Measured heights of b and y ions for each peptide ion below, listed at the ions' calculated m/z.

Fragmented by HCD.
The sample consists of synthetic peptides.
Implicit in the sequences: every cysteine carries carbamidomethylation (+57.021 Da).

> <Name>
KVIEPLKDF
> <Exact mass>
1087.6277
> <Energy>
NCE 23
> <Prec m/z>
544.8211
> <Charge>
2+
idx;m/e;abundance;ion
1;960.540;538;y(8)
2;923.556;51;b(8)
3;861.472;999;y(7)
4;808.529;526;b(7)
5;748.388;328;y(6)
6;680.434;386;b(6)
7;619.345;937;y(5)
8;480.774;30;y(8)^2
9;470.297;440;b(4)
10;462.282;990;b(8)^2
11;409.208;188;y(3)
12;404.768;35;b(7)^2
13;341.255;200;b(3)
14;281.113;495;y(2)
15;228.171;308;b(2)
16;166.086;135;y(1)
END

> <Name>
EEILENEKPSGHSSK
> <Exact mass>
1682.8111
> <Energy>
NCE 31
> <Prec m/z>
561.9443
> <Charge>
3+
idx;m/e;abundance;ion
1;1199.565;22;y(11)
2;1070.522;55;y(10)
3;956.480;25;y(9)
4;827.437;81;y(8)
5;713.370;379;y(13)^2
6;699.342;632;y(7)
7;682.328;22;b(12)^2
8;656.828;999;y(12)^2
9;614.303;17;b(5)
10;602.289;50;y(6)
11;600.286;755;y(11)^2
12;535.765;332;y(10)^2
13;515.257;29;y(5)
14;485.261;13;b(4)
15;478.743;26;y(9)^2
16;458.236;34;y(4)
17;414.222;47;y(8)^2
18;372.177;45;b(3)
19;350.175;69;y(7)^2
20;321.177;91;y(3)
21;259.092;291;b(2)
22;234.145;64;y(2)
23;161.092;12;y(3)^2
24;147.113;92;y(1)
END

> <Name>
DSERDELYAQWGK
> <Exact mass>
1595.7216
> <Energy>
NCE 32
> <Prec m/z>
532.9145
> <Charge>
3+
idx;m/e;abundance;ion
1;1207.523;12;b(10)
2;1079.464;12;b(9)
3;1008.427;82;b(8)
4;994.499;4;y(8)
5;865.457;35;y(7)
6;845.364;617;b(7)
7;752.373;550;y(6)
8;741.355;38;y(12)^2
9;732.279;999;b(6)
10;697.839;103;y(11)^2
11;633.317;35;y(10)^2
12;603.237;112;b(5)
13;589.309;764;y(5)
14;540.236;7;b(9)^2
15;518.272;214;y(4)
16;504.717;9;b(8)^2
17;433.232;4;y(7)^2
18;423.185;29;b(7)^2
19;390.214;582;y(3)
20;376.690;96;y(6)^2
21;366.643;76;b(6)^2
22;332.109;3;b(3)
23;295.158;23;y(5)^2
24;259.640;9;y(4)^2
25;244.609;7;b(4)^2
26;204.134;212;y(2)
27;203.066;66;b(2)
28;147.113;161;y(1)
END

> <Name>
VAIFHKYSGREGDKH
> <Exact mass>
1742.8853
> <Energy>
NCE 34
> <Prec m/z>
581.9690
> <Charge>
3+
idx;m/e;abundance;ion
1;1313.635;8;y(11)
2;1176.576;113;y(10)
3;1048.481;149;y(9)
4;885.417;65;y(8)
5;859.482;11;b(7)
6;822.916;68;y(14)^2
7;798.385;21;y(7)
8;794.915;160;b(14)^2
9;787.397;96;y(13)^2
10;730.868;305;b(13)^2
11;730.855;305;y(12)^2
12;696.419;27;b(6)
13;657.321;222;y(11)^2
14;588.791;193;y(10)^2
15;568.324;40;b(5)
16;524.744;74;y(9)^2
17;456.220;10;y(4)
18;443.212;9;y(8)^2
19;431.265;11;b(4)
20;284.197;110;b(3)
21;284.172;82;y(2)
22;171.113;227;b(2)
23;156.077;999;y(1)
END

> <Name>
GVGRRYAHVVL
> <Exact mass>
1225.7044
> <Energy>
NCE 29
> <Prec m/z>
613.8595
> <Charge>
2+
idx;m/e;abundance;ion
1;760.421;91;b(7)
2;701.398;68;y(6)
3;548.312;999;b(10)^2
4;526.321;114;b(5)
5;498.778;811;b(9)^2
6;449.244;420;b(8)^2
7;231.170;73;y(2)
8;132.102;63;y(1)
END

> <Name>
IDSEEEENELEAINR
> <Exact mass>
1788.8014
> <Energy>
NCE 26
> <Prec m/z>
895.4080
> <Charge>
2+
idx;m/e;abundance;ion
1;1676.725;17;y(14)
2;1561.698;84;y(13)
3;1474.666;56;y(12)
4;1388.570;62;b(12)
5;1345.623;391;y(11)
6;1317.533;94;b(11)
7;1216.580;723;y(10)
8;1188.490;102;b(10)
9;1087.538;721;y(9)
10;1075.406;245;b(9)
11;958.495;747;y(8)
12;946.364;89;b(8)
13;844.452;433;y(7)
14;838.866;22;y(14)^2
15;832.321;161;b(7)
16;781.352;128;y(13)^2
17;737.836;16;y(12)^2
18;715.410;639;y(6)
19;703.278;158;b(6)
20;673.315;18;y(11)^2
21;602.326;790;y(5)
22;574.235;163;b(5)
23;473.283;999;y(4)
24;445.193;164;b(4)
25;402.246;472;y(3)
26;316.150;146;b(3)
27;289.162;853;y(2)
28;229.118;270;b(2)
29;175.119;118;y(1)
END

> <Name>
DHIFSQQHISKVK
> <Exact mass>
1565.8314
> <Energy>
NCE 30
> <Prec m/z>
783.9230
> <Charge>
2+
idx;m/e;abundance;ion
1;1314.753;96;y(11)
2;1201.669;345;y(10)
3;1054.600;148;y(9)
4;993.454;68;b(8)
5;856.395;72;b(7)
6;839.510;42;y(7)
7;726.410;169;y(12)^2
8;710.870;133;b(12)^2
9;661.336;113;b(11)^2
10;657.880;88;y(11)^2
11;574.392;51;y(5)
12;513.246;112;b(4)
13;461.308;177;y(4)
14;366.177;573;b(3)
15;253.093;999;b(2)
16;246.181;81;y(2)
17;147.113;111;y(1)
END

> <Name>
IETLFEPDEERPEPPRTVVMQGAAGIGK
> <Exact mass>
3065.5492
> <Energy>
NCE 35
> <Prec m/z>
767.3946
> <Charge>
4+
idx;m/e;abundance;ion
1;1311.647;114;b(23)^2
2;1167.597;138;y(22)^2
3;1061.557;109;y(20)^2
4;985.162;99;y(27)^3
5;942.148;355;y(26)^3
6;932.515;84;y(18)^2
7;908.466;229;y(25)^3
8;870.771;558;y(24)^3
9;854.464;69;y(17)^2
10;832.435;67;y(9)
11;821.748;250;y(23)^3
12;778.734;505;y(22)^3
13;746.383;74;y(21)^3
14;741.417;370;y(15)^2
15;708.041;110;y(20)^3
16;665.026;49;y(19)^3
17;573.336;69;y(7)
18;457.266;56;b(4)
19;445.277;123;y(5)
20;374.240;231;y(4)
21;344.182;438;b(3)
22;317.218;138;y(3)
23;243.134;999;b(2)
24;204.134;915;y(2)
25;159.113;37;y(3)^2
26;147.113;283;y(1)
END

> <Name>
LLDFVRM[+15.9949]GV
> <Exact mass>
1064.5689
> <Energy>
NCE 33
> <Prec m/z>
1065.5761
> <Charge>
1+
idx;m/e;abundance;ion
1;744.440;999;b(6)
2;724.381;933;y(6)
3;588.339;414;b(5)
4;489.271;390;b(4)
5;342.202;877;b(3)
6;322.143;115;y(3)
7;227.175;232;b(2)
END